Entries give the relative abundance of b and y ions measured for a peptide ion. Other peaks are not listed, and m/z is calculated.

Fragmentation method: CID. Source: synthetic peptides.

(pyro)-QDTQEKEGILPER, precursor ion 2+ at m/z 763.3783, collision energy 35
1) mz 227.066 abund 0.020 = b2
2) mz 304.162 abund 0.020 = y2
3) mz 328.114 abund 0.070 = b3
4) mz 401.214 abund 0.740 = y3
5) mz 456.173 abund 0.080 = b4
6) mz 471.274 abund 0.100 = y8++
7) mz 506.733 abund 0.010 = b9++
8) mz 514.298 abund 0.720 = y4
9) mz 535.796 abund 0.040 = y9++
10) mz 585.215 abund 0.240 = b5
11) mz 599.825 abund 0.020 = y10++
12) mz 627.382 abund 0.110 = y5
13) mz 650.349 abund 0.690 = y11++
14) mz 684.404 abund 1.000 = y6
15) mz 713.310 abund 0.050 = b6
16) mz 813.446 abund 0.860 = y7
17) mz 842.353 abund 0.250 = b7
18) mz 899.374 abund 0.080 = b8
19) mz 941.541 abund 0.470 = y8
20) mz 1012.458 abund 0.090 = b9
21) mz 1070.584 abund 0.190 = y9
22) mz 1125.542 abund 0.150 = b10
23) mz 1351.638 abund 0.050 = b12

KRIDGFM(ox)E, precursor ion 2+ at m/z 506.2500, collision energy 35
1) mz 148.060 abund 0.038 = y1
2) mz 285.203 abund 0.115 = b2
3) mz 285.672 abund 0.019 = b5++
4) mz 295.096 abund 0.500 = y2
5) mz 359.206 abund 0.038 = b6++
6) mz 398.287 abund 0.058 = b3
7) mz 432.723 abund 1.000 = b7++
8) mz 442.164 abund 0.558 = y3
9) mz 499.186 abund 0.192 = y4
10) mz 513.314 abund 0.711 = b4
11) mz 570.336 abund 0.096 = b5
12) mz 614.213 abund 0.038 = y5
13) mz 717.404 abund 0.539 = b6
14) mz 727.297 abund 0.077 = y6
15) mz 864.440 abund 0.096 = b7
16) mz 883.398 abund 0.096 = y7

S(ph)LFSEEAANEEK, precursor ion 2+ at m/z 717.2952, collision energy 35
1) mz 276.155 abund 0.080 = y2
2) mz 281.090 abund 0.060 = b2
3) mz 331.161 abund 0.050 = y6++
4) mz 405.198 abund 0.170 = y3
5) mz 428.158 abund 0.760 = b3
6) mz 460.204 abund 0.020 = y8++
7) mz 503.720 abund 0.020 = y9++
8) mz 515.190 abund 0.080 = b4
9) mz 519.241 abund 0.530 = y4
10) mz 577.254 abund 0.190 = y10++
11) mz 590.278 abund 0.400 = y5
12) mz 633.796 abund 0.030 = y11++
13) mz 644.233 abund 0.070 = b5
14) mz 661.315 abund 0.680 = y6
15) mz 773.275 abund 0.120 = b6
16) mz 790.358 abund 0.610 = y7
17) mz 844.312 abund 0.050 = b7
18) mz 915.350 abund 0.030 = b8
19) mz 919.400 abund 0.240 = y8
20) mz 1006.432 abund 1.000 = y9
21) mz 1029.392 abund 0.070 = b9
22) mz 1153.501 abund 0.170 = y10
23) mz 1158.435 abund 0.080 = b10
24) mz 1287.478 abund 0.070 = b11

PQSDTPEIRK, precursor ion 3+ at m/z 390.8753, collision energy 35
1) mz 147.113 abund 0.040 = y1
2) mz 208.653 abund 0.090 = y3++
3) mz 226.119 abund 0.180 = b2
4) mz 273.174 abund 0.020 = y4++
5) mz 303.214 abund 0.110 = y2
6) mz 313.151 abund 0.080 = b3
7) mz 321.700 abund 0.560 = y5++
8) mz 372.224 abund 1.000 = y6++
9) mz 416.298 abund 0.170 = y3
10) mz 428.178 abund 0.460 = b4
11) mz 429.738 abund 0.150 = y7++
12) mz 473.254 abund 0.450 = y8++
13) mz 512.757 abund 0.180 = b9++
14) mz 529.225 abund 0.240 = b5
15) mz 537.283 abund 0.190 = y9++
16) mz 545.341 abund 0.130 = y4
17) mz 642.393 abund 0.140 = y5
18) mz 755.321 abund 0.020 = b7

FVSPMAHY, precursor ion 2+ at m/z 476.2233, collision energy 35
1) mz 182.081 abund 0.040 = y1
2) mz 247.144 abund 0.360 = b2
3) mz 334.176 abund 0.130 = b3
4) mz 353.155 abund 0.070 = y6++
5) mz 385.686 abund 0.030 = b7++
6) mz 521.218 abund 0.010 = y4
7) mz 618.270 abund 0.200 = y5
8) mz 705.302 abund 1.000 = y6
9) mz 770.365 abund 0.050 = b7
10) mz 804.371 abund 0.010 = y7

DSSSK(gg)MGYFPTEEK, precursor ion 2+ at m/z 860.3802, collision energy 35
1) mz 276.155 abund 0.040 = y2
2) mz 405.198 abund 0.020 = y3
3) mz 457.219 abund 0.040 = y7++
4) mz 506.246 abund 0.040 = y4
5) mz 603.298 abund 0.950 = y5
6) mz 619.268 abund 0.090 = b5
7) mz 658.285 abund 0.010 = b11++
8) mz 672.319 abund 0.120 = y10++
9) mz 715.835 abund 0.120 = y11++
10) mz 750.367 abund 0.940 = y6
11) mz 759.351 abund 0.100 = y12++
12) mz 807.330 abund 0.060 = b7
13) mz 913.430 abund 0.160 = y7
14) mz 970.393 abund 0.010 = b8
15) mz 970.452 abund 1.000 = y8
16) mz 1101.492 abund 0.560 = y9
17) mz 1117.462 abund 0.410 = b9
18) mz 1214.515 abund 0.020 = b10
19) mz 1315.562 abund 0.030 = b11
20) mz 1343.630 abund 0.040 = y10
21) mz 1430.662 abund 0.020 = y11
22) mz 1444.605 abund 0.070 = b12
23) mz 1573.647 abund 0.040 = b13

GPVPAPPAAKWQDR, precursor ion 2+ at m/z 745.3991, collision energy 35
1) mz 422.240 abund 0.040 = b5
2) mz 486.257 abund 0.030 = y8++
3) mz 534.783 abund 0.640 = y9++
4) mz 570.301 abund 0.020 = y10++
5) mz 604.284 abund 0.030 = y4
6) mz 618.828 abund 1.000 = y11++
7) mz 668.362 abund 0.050 = y12++
8) mz 716.888 abund 0.020 = y13++
9) mz 732.379 abund 0.020 = y5
10) mz 971.506 abund 0.040 = y8
11) mz 1068.558 abund 0.230 = y9
12) mz 1072.594 abund 0.010 = b11
13) mz 1139.596 abund 0.020 = y10
14) mz 1236.648 abund 0.130 = y11
15) mz 1315.679 abund 0.040 = b13

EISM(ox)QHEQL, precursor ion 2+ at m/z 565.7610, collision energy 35
1) mz 243.134 abund 0.240 = b2
2) mz 260.160 abund 0.050 = y2
3) mz 327.664 abund 0.020 = y5++
4) mz 330.166 abund 0.090 = b3
5) mz 371.663 abund 0.030 = b6++
6) mz 389.203 abund 0.020 = y3
7) mz 436.184 abund 0.110 = b7++
8) mz 444.698 abund 0.200 = y7++
9) mz 477.201 abund 0.020 = b4
10) mz 500.214 abund 0.050 = b8++
11) mz 501.240 abund 1.000 = y8++
12) mz 526.262 abund 0.100 = y4
13) mz 654.321 abund 0.050 = y5
14) mz 742.319 abund 0.030 = b6
15) mz 801.356 abund 0.010 = y6
16) mz 871.361 abund 0.070 = b7
17) mz 888.388 abund 0.140 = y7
18) mz 1001.472 abund 0.050 = y8